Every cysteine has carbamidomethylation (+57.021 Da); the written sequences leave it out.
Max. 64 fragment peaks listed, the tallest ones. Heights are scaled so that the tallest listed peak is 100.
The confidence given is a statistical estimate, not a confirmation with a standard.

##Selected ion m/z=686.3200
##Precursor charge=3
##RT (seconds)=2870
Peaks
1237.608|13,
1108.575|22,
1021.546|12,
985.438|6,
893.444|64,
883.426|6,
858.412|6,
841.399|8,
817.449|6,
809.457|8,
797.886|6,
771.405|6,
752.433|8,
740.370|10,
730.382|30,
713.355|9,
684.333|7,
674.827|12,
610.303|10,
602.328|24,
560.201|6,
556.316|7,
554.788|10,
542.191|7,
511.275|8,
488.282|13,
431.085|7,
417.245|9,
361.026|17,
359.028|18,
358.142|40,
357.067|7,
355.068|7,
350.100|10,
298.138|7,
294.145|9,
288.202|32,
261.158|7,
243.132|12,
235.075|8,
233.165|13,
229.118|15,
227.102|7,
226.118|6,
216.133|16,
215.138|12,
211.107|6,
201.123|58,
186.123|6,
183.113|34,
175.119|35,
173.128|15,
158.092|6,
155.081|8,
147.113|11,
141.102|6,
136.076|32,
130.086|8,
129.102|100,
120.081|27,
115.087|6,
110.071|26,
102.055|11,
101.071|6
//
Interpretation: EVM[Oxidation]SDLEESKYQNAELR - 0.99
Calculated mass: 2055.9419 Da
Precursor mass error: -1.8 ppm
From protein: AMP deaminase 2 (AMPD2, Q01433)
Protein positions: 470-486
Measured neutral mass: 2055.938 Da
Order taken from the database: E1-V2, L6-E7
Annotation: 101.071 [imm(Q)], 102.055 [a1], 136.076 [imm(Y)], 158.092 [y1-NH3], 175.119 [y1], 201.123 [a2], 211.107 [b2-H2O], 215.138 [internal LE-CO], 216.133 [internal SK], 229.118 [b2], 235.075 [internal M[Oxidation]S], 243.132 [internal LE], 288.202 [y2], 350.100 [internal M[Oxidation]SD], 358.142 [b3-H2O], 417.245 [y3], 488.282 [y4], 511.275 [y8²⁺], 554.788 [y9²⁺], 560.201 [b5-H2O], 602.328 [y5], 610.303 [y10-H2O²⁺], 674.827 [y11-H2O²⁺], 713.355 [y6-NH3], 730.382 [y6], 740.370 [y12²⁺], 797.886 [y13²⁺], 841.399 [y14²⁺], 893.444 [y7], 1021.546 [y8], 1108.575 [y9], 1237.608 [y10]

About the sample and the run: The sample derives from Homo sapiens. Recorded for this sample: material: primary fibroblasts; treatment: interleukin 1-beta; extract: cytoplasmic fraction; method: Q Exactive, data-dependent, label-free. Proteins were cut into peptides with trypsin. The peptide ions were fragmented by HCD.